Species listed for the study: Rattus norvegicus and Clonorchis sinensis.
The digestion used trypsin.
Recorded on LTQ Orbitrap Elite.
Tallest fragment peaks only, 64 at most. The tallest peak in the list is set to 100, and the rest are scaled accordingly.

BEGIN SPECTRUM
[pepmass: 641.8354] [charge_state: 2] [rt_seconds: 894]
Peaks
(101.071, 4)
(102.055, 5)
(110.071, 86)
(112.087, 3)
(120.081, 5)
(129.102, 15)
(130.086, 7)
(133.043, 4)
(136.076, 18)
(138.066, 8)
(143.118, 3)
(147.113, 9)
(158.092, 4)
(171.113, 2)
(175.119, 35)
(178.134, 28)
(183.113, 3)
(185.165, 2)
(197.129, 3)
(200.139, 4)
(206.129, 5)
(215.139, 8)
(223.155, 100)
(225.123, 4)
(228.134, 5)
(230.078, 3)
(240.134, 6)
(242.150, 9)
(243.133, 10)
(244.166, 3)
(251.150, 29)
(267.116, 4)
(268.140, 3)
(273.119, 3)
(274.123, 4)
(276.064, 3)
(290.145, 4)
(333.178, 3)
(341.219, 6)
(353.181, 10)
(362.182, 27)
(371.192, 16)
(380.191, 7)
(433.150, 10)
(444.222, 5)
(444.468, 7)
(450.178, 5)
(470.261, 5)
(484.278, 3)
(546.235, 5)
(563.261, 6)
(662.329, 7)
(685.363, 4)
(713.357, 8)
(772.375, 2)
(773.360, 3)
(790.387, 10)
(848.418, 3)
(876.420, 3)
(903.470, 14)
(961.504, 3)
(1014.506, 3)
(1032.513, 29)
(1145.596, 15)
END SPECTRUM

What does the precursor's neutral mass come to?
1281.656 Da. Working: subtract the proton mass 1.00728 from the m/z, then multiply by 2.

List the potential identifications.
HIEIQVLC[+57.0215]DR
Est. probability: 99%

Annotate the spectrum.
101.071 is Q immonium, 102.055 is E immonium, 110.071 is H immonium, 112.087 is R-NH3 immonium, 133.043 is C(cam) immonium, 158.092 is y1-NH3, 175.119 is y1, 200.139 is int QV-CO, 215.139 is int IE-CO, 223.155 is a2, 225.123 is int IE-H2O, 228.134 is int QV, 242.150 is int IQ, 243.133 is int IE, 251.150 is b2, 273.119 is y2-NH3, 274.123 is int LC[+57.0215], 276.064 is int C[+57.0215]D, 290.145 is y2, 341.219 is int IQV, 353.181 is int EIQ-H2O, 362.182 is b3-H2O, 371.192 is int EIQ, 380.191 is b3, 433.150 is y3-NH3, 450.178 is y3, 470.261 is int EIQV, 484.278 is int IEIQ, 546.235 is y4-NH3, 563.261 is y4, 662.329 is y5, 772.375 is y6-H2O, 773.360 is y6-NH3, 790.387 is y6, 903.470 is y7, 1014.506 is y8-H2O, 1032.513 is y8, 1145.596 is y9

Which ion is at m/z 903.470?
That peak, m/z 903.470, is y7: the last 7 residues (IQVLCDR), charge 1+.

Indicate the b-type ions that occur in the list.
b2 and b3.

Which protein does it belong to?
Propionyl-CoA carboxylase alpha chain (CLF_112356, G7YW97, Clonorchis sinensis), residues 270 to 279; number of other genes with the same peptide: 1.